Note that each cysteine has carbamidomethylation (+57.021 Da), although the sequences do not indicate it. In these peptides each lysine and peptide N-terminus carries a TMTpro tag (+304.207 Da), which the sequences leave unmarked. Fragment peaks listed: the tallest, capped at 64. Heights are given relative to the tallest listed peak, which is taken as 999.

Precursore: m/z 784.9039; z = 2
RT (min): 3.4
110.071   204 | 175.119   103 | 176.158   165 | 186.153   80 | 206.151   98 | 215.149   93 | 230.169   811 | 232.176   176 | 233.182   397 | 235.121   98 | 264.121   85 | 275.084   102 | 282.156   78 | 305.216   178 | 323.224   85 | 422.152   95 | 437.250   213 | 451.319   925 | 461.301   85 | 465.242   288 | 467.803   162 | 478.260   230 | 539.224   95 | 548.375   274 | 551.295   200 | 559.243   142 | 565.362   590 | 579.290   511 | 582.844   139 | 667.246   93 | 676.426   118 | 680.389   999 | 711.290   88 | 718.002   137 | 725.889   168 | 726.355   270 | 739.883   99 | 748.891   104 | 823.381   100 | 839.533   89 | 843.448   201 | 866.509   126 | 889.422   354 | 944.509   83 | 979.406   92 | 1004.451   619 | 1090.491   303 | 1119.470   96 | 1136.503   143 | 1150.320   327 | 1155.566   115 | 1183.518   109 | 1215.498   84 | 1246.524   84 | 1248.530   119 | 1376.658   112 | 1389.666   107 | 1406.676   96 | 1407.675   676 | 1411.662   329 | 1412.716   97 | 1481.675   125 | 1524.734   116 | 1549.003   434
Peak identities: 680.39 y_3, 451.32 y_1, 1004.45 b_5, 565.36 y_2, 579.29 b_2, 889.42 b_4, 465.24 b_1, 726.36 b_3, 437.25 a_1, 843.45 y_4, 551.30 a_2, 305.22 cleaved tag
Best match: CNFYDNK (firm)
Theoretical neutral mass: 1567.7950 Da; Mass error: -1.1 ppm; Cleavages seen: 6 of 6; Protein match: Lysosomal protective protein (CTSA, P10619); Species: Homo sapiens; Precursor neutral mass: 1567.793 Da

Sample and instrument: The sample under study is from Homo sapiens. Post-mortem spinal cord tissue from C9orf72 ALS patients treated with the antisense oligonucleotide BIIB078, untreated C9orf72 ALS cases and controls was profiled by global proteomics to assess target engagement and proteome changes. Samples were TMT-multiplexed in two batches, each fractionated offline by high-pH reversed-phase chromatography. Experimental condition: run type: fraction series; material: spinal cord tissue; extract: high-pH reversed-phase peptide fraction; fraction: 86. The enzyme used for digestion was trypsin. Setup: Orbitrap Astral, HCD.